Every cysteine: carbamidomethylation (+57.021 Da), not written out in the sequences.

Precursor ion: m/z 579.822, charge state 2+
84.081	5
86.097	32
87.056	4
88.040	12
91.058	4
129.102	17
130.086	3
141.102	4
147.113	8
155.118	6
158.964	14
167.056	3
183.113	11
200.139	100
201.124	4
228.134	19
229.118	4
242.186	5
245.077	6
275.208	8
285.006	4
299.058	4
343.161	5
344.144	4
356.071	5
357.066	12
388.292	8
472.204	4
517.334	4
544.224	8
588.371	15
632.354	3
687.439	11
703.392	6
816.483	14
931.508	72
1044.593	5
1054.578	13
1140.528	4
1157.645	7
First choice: NIDEVAELKK - 99%
Modifications: none | Calculated monoisotopic mass: 1157.6292 Da | Bond coverage: 9 of 9 | Precursor neutral mass: 1157.629 Da | Residues the ladder does not order: none
Fragment matches: a2 = 200.139 | y8 = 931.508 | Imm-L/I = 86.097 | b2 = 228.134 | y1-H2O = 129.102 | y5 = 588.371 | y7 = 816.483 | Imm-D = 88.040 | y6 = 687.439 | y3 = 388.292 | y2 = 275.208 | y1 = 147.113 | internal DE = 245.077 | Imm-K-NH3 = 84.081 | internal LK = 242.186 | y9 = 1044.593 | b3 = 343.161 | internal DEV = 344.144 | a1 = 87.056 | y4 = 517.334 | internal ID-CO = 201.124 | b4 = 472.204 | internal ID = 229.118 | y1-NH3 = 130.086

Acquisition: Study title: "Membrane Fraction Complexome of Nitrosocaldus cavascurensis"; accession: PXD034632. The biological material was derived from Candidatus Nitrosocaldus cavascurensis. Conditions of this sample: material: cell membrane fraction; medium: freshwater medium with 1 mM ammonium chloride and 1 mM pyruvate; setting: bioreactor batch culture at 68 °C, pH 7.0; extract: n-dodecyl-beta-D-maltoside solubilized membrane proteins, blue-native PAGE gel bands. For digestion, trypsin was used. Mass spectrometer: Q Exactive HF. Multiply charged fragments may be listed at their singly charged m/z, since the data were charge-deconvoluted.